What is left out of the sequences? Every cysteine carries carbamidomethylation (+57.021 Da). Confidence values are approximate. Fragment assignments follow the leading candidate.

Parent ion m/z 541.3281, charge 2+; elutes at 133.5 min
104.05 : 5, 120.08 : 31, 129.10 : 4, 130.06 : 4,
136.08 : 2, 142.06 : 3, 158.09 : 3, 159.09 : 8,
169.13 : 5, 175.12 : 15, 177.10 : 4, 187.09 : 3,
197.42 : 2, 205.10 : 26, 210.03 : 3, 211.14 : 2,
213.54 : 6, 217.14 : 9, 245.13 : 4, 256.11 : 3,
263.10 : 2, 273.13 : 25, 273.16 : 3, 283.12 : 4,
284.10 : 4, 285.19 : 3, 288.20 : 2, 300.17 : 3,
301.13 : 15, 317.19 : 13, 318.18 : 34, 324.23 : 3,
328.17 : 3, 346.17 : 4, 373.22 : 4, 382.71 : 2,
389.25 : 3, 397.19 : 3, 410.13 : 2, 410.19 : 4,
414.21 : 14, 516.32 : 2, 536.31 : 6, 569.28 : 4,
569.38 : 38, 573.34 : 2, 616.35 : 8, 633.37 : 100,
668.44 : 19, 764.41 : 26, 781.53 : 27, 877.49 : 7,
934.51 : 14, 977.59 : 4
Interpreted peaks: 175.12: y1+ +R, 569.38: y5+, 285.19: y5++, 668.44: y6+ +V, 781.53: y7+ +L, 301.13: b2+ +NW, 414.21: b3+ +L, 158.09: y1-NH3+, 283.12: b2-H2O+, 284.10: b2-NH3+, 397.19: b3-NH3+, 273.13: a2+, 324.23: internal-PLL, 159.09: imm W
Putative peptide: NWLVPLLAR - 95%
Modifications: none; Intensity explained: 33%; Cleavages seen: 4 of 8; From protein: Polypeptide N-acetylgalactosaminyltransferase (DPMN_071676, A0A9D3Z503); Residues: 248-256; Residues whose order the peaks leave open: N1-W2, P5-A8

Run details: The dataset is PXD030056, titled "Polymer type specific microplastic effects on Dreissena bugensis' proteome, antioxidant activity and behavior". The material is from Dreissena rostriformis bugensis. The sample: material: digestive gland. Peptides were generated by digestion with trypsin. The measurements were made on Q Exactive HF-X.